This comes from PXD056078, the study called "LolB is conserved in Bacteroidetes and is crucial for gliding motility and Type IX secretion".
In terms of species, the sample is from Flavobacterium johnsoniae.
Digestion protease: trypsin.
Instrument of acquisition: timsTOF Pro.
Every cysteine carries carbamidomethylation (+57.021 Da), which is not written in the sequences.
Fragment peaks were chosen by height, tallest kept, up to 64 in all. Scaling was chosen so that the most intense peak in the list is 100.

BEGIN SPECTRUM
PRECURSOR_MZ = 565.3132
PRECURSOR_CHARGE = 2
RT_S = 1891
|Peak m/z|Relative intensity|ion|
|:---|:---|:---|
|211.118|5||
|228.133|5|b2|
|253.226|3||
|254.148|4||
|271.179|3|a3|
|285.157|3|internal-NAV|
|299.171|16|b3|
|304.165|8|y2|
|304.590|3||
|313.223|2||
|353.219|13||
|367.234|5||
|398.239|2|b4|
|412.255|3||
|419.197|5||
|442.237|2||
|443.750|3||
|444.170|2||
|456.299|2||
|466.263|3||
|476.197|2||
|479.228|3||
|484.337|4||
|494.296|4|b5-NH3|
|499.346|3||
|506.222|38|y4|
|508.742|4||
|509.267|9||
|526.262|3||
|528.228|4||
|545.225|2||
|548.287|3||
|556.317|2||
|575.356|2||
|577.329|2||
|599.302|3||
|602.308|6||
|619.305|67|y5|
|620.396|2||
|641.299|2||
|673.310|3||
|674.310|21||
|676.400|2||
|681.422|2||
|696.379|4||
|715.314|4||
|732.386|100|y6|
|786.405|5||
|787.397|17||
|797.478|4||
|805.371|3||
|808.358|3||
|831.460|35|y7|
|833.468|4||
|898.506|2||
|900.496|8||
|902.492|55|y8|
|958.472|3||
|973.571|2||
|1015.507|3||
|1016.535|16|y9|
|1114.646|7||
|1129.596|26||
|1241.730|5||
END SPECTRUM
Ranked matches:
1) LNAVLLSDER - 99%
Modifications: none; Chemical formula: C48H84N14O17; Calculated mass: 1128.6139 Da; Intensity explained: 59%; Cleavages seen: 7 of 9; Protein match: Uncharacterized protein (SAMN05444388_103277, A0A1M5KZI2); Species: Flavobacterium johnsoniae; Precursor neutral mass: 1128.612 Da; Order not fixed by the main ion series: S7-D8, E9-R10